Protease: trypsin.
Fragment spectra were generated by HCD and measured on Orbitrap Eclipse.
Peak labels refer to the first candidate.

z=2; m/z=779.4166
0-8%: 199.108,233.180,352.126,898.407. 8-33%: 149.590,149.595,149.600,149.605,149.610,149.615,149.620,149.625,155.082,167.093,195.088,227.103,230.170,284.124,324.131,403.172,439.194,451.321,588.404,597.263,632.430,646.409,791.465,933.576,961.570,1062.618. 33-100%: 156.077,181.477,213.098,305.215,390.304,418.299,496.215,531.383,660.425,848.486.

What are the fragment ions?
{"155.082": "int(GP)", "156.077": "y1", "195.088": "y2-H2O", "199.108": "int(PE-CO)", "213.098": "y2", "227.103": "int(PE)", "284.124": "int(GPE)", "305.215": "whole tag", "324.131": "y3-H2O", "390.304": "a1", "418.299": "b1", "439.194": "y4", "496.215": "y5", "531.383": "b2", "597.263": "y6", "632.430": "a3", "660.425": "b3", "791.465": "b4", "848.486": "b5", "898.407": "y9", "933.576": "a6", "961.570": "b6", "1062.618": "b7"}

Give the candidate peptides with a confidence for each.
[TMTpro]-ILEMGITGPEGH
Estimated probability: 99%

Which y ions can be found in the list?
y1, y2, y4, y5, y6 and y9.

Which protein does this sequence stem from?
Dihydropyrimidinase-related protein 1 (CRMP1, Q14194, Homo sapiens), residues 212 to 223 (other genes whose proteins hold it: 1).

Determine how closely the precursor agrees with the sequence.
m/z calculated: 779.4169. Resulting error: -0.4 ppm.